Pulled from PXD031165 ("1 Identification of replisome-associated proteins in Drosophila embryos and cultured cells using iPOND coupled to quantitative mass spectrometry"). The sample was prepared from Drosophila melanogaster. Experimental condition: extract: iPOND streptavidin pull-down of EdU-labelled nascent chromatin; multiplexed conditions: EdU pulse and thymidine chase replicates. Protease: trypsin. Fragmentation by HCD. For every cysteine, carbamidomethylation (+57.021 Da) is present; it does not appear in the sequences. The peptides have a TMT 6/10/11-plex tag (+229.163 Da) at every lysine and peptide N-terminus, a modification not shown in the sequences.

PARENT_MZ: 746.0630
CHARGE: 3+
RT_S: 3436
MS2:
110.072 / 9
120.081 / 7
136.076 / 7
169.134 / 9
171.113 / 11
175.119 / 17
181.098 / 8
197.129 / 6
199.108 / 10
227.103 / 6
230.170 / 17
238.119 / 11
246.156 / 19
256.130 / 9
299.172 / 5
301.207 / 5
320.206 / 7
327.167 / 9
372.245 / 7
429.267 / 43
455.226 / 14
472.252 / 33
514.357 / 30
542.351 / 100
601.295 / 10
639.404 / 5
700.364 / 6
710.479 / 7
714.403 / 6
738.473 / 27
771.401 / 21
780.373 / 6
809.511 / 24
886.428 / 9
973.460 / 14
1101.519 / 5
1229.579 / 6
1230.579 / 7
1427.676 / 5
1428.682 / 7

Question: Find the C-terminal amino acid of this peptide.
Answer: Arginine, symbol R.

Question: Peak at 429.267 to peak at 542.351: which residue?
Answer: Observed difference: 113.084. Matching residue: leucine or isoleucine (L/I). Residue mass: 113.084.

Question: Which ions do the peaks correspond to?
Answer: 175.119 -> y_1; 246.156 -> y_2; 472.252 -> y_4; 601.295 -> y_5; 700.364 -> y_6; 771.401 -> y_7; 886.428 -> y_8; 973.460 -> y_9; 1101.519 -> y_10; 1229.579 -> y_12; 1427.676 -> y_14; 301.207 -> b_1; 372.245 -> b_2; 429.267 -> b_3; 542.351 -> b_4; 639.404 -> b_5; 738.473 -> b_6; 809.511 -> b_7; 455.226 -> y_4-NH3; 514.357 -> a_4; 710.479 -> a_6; 169.134 -> int(PV-CO); 171.113 -> int(GI); 181.098 -> int(PT-H2O); 197.129 -> int(PV); 199.108 -> int(PT); 227.103 -> int(EP); 238.119 -> int(PTG-H2O); 256.130 -> int(PTG); 327.167 -> int(APTG); 230.170 -> whole tag; 1230.579 -> y_12 13C; 1428.682 -> y_14 13C

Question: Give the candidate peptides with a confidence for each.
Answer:
- AAGIPVAPTGAQSDAVEPEAR (0.99)